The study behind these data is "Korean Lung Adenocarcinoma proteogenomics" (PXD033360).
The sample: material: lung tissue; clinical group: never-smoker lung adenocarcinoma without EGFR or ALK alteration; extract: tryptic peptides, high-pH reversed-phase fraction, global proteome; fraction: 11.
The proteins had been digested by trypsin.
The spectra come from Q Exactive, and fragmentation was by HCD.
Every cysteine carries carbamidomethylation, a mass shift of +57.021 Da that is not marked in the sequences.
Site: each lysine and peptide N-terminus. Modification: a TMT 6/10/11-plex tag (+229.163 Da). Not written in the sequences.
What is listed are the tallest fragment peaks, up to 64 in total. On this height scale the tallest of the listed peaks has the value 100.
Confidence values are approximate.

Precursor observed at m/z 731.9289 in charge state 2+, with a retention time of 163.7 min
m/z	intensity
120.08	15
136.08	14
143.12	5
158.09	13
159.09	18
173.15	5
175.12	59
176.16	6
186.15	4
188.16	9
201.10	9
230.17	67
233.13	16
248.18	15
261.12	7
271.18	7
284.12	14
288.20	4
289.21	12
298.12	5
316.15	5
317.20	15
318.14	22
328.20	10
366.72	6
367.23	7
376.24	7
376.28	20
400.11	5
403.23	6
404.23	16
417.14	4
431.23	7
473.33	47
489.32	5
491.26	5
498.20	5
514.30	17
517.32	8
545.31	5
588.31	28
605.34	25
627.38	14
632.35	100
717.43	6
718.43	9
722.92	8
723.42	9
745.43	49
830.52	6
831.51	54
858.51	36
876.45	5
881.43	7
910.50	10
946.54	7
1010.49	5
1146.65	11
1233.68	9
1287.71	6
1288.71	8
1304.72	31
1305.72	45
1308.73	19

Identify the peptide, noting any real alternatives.
SSLDLLPYGLR
Chance of being right: 0.99

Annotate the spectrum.
| m/z | ion |
|---|---|
| 136.08 | imm Y |
| 158.09 | y(1)-NH3 |
| 175.12 | y(1) |
| 230.17 | cleaved tag |
| 233.13 | int(PY-CO) |
| 261.12 | int(PY) |
| 271.18 | y(2)-NH3 |
| 288.20 | y(2) |
| 289.21 | a(1) |
| 316.15 | int(SLD) |
| 317.20 | b(1) |
| 318.14 | int(PYG) |
| 328.20 | y(3)-NH3 |
| 376.24 | a(2) |
| 404.23 | b(2) |
| 431.23 | int(LPYG) |
| 489.32 | a(3) |
| 491.26 | y(4)-NH3 |
| 517.32 | b(3) |
| 588.31 | y(5)-NH3 |
| 605.34 | y(5) |
| 632.35 | b(4) |
| 717.43 | a(5) |
| 718.43 | y(6) |
| 722.92 | precursor-H2O++ |
| 723.42 | precursor-H2O++ isotope |
| 745.43 | b(5) |
| 830.52 | a(6) |
| 831.51 | y(7) |
| 858.51 | b(6) |
| 946.54 | y(8) |
| 1146.65 | y(10) |